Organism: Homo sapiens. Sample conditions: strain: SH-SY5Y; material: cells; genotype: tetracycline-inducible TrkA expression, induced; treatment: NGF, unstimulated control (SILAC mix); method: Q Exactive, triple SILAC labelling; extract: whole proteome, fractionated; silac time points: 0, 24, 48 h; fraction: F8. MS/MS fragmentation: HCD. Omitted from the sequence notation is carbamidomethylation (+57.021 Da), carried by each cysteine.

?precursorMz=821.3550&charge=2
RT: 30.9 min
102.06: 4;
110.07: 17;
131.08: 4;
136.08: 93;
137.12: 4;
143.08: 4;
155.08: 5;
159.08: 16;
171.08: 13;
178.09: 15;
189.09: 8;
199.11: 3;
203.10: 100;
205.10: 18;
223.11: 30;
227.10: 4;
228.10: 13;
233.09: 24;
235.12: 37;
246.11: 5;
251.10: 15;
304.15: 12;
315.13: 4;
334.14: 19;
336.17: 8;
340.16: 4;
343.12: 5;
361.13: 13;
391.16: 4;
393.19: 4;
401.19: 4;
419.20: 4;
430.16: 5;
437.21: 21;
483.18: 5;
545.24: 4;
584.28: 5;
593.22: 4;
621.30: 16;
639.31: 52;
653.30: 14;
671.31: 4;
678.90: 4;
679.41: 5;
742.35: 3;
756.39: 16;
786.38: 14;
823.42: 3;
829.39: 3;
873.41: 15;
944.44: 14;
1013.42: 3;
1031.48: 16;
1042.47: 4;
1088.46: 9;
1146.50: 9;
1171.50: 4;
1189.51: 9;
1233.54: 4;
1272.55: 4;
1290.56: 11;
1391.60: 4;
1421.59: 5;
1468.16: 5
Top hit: YSTGSDSASFPHTTPS
Match confidence: firm
Mods: none; Theoretical neutral mass: 1640.6954 Da; Source protein: Poly(rC)-binding protein 2 (PCBP2, Q15366); Position in protein: 200-215; Residues the ladder does not order: Y1-S2, P11-T13, P15-S16
Labelled peaks:
110.07 immonium H
131.08 internal TG-CO
136.08 immonium Y
159.08 internal TG
171.08 internal ST-H2O
189.09 internal ST
199.11 internal TP
203.10 y2
223.11 a2
228.10 internal STG-H2O
233.09 b2-H2O
235.12 internal PH
246.11 internal STG
251.10 b2
304.15 y3
334.14 b3-H2O
336.17 internal PHT
340.16 internal HTT
361.13 internal TGSD
391.16 b4-H2O
437.21 internal PHTT
593.22 b6-H2O
621.30 y6-H2O
639.31 y6
786.38 y7
873.41 y8
944.44 y9
1031.48 y10
1146.50 y11
1233.54 y12
1272.55 y13-H2O
1290.56 y13
1391.60 y14
1421.59 b14-H2O